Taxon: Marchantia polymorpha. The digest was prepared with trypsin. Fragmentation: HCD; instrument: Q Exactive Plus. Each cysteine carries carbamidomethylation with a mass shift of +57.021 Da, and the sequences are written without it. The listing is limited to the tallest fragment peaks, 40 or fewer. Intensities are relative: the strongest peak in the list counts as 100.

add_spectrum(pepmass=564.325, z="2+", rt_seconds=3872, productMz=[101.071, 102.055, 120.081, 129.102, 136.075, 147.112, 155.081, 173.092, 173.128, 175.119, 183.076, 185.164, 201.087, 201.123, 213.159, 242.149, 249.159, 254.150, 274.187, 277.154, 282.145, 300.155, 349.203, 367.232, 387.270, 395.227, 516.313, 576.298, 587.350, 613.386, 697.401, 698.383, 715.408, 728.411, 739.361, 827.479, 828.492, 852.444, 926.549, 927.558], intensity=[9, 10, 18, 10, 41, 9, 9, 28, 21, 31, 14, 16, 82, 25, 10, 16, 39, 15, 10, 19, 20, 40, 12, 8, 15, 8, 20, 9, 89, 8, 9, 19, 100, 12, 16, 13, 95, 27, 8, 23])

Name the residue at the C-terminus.
It is arginine (R).

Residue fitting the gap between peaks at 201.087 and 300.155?
The gap is 99.068, which matches valine (V), residue mass 99.068.

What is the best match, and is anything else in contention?
EAVLQAELVR
Estimated probability: 0.99
Runners-up: none in contention

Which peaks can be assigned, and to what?
101.071 → imm(Q)
102.055 → a1
173.092 → a2
175.119 → y1
183.076 → b2-H2O
185.164 → VL-CO internal
201.087 → b2
213.159 → VL internal
242.149 → LQ internal
274.187 → y2
282.145 → b3-H2O
300.155 → b3
349.203 → y6-H2O 2+
387.270 → y3
395.227 → b4-H2O
516.313 → y4
587.350 → y5
697.401 → y6-H2O
698.383 → y6-NH3
715.408 → y6
828.492 → y7
927.558 → y8

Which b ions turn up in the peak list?
b2 and b3.